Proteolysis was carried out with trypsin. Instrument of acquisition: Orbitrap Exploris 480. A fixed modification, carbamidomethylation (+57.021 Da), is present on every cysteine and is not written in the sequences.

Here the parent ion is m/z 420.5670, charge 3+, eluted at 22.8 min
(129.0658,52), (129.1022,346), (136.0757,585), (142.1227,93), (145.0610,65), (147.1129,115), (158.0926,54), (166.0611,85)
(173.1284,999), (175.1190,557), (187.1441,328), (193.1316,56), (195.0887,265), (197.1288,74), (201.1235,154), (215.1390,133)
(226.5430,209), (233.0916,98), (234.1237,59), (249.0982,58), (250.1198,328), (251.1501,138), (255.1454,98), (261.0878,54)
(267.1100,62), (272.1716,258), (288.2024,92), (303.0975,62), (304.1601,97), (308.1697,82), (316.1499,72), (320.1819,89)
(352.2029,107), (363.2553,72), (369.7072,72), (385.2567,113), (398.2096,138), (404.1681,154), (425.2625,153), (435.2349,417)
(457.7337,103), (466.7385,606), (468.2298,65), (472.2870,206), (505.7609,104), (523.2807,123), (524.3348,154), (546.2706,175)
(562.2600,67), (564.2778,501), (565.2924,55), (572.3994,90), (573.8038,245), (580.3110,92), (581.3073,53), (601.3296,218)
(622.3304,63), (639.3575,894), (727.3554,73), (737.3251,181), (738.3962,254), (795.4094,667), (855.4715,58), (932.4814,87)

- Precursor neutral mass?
  Computed: 1258.679 Da. Method: (m/z − 1.00728) × 3.

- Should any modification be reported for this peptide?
  Modifications to report: none.

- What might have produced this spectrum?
  1. ITLHGHESPLR (confidence 0.99)

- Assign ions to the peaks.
  158.0926 -> y1-NH3, 175.1190 -> y1, 187.1441 -> a2, 193.1316 -> y3 2+, 197.1288 -> b2-H2O, 215.1390 -> b2, 288.2024 -> y2, 308.1697 -> internal LHG, 385.2567 -> y3, 398.2096 -> y7 2+, 457.7337 -> y8-H2O 2+, 466.7385 -> y8 2+, 472.2870 -> y4, 523.2807 -> y9 2+, 565.2924 -> y10-NH3 2+, 573.8038 -> y10 2+, 601.3296 -> y5, 738.3962 -> y6, 795.4094 -> y7

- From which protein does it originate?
  DUF3187 family protein (Ferpe_0293, H9UA91), residues 228 to 238.